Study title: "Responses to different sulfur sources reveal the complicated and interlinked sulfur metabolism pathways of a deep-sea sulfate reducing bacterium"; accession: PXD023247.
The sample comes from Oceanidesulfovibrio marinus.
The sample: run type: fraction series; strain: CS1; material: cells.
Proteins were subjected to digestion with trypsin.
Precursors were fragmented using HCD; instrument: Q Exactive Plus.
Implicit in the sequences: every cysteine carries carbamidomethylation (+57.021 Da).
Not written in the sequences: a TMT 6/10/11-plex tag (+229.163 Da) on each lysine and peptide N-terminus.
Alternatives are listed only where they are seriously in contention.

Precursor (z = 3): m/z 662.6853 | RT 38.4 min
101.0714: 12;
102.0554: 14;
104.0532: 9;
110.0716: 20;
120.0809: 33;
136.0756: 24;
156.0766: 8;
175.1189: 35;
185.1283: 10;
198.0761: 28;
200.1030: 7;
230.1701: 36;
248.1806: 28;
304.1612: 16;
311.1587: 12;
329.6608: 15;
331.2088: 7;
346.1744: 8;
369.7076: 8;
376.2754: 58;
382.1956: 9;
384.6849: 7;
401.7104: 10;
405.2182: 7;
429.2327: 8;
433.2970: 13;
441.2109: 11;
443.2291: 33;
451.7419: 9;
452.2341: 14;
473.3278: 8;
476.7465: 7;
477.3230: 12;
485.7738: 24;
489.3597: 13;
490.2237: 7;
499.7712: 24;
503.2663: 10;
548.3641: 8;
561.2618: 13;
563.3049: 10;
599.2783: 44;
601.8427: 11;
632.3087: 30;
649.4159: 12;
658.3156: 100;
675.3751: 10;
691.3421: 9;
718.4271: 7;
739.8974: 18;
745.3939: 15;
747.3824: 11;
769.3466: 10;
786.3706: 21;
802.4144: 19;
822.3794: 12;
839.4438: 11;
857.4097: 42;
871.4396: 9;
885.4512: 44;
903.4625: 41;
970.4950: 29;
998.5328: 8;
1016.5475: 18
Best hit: ASN[Deamidated]ELGTILAQPAGEER
Assignment confidence: high, 95%
Calculated mass: 1985.0268 Da | Explained intensity: 48% | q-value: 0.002 | Protein: Ancillary SecYEG translocon subunit (DQK91_13370, A0A6P1ZG37) | Taxon: Oceanidesulfovibrio marinus | Measured neutral mass: 1985.034 Da
Peak labels: imm Q = 101.0714 | imm E = 102.0554 | y(1)+ = 175.1189 | internal-LA = 185.1283 | internal-AQ = 200.1030 | tag ion = 230.1701 | y(2)+ = 304.1612 | y(6)++ = 329.6608 | y(7)-H2O++ = 384.6849 | y(9)-H2O++ = 476.7465 | y(4)+ = 490.2237 | b(3)+ = 503.2663 | y(5)+ = 561.2618 | b(4)+ = 632.3087 | y(6)+ = 658.3156 | b(5)+ = 745.3939 | y(7)-NH3+ = 769.3466 | y(7)+ = 786.3706 | b(6)+ = 802.4144 | y(8)+ = 857.4097 | b(7)-H2O+ = 885.4512 | b(7)+ = 903.4625 | y(9)+ = 970.4950 | b(8)-H2O+ = 998.5328 | b(8)+ = 1016.5475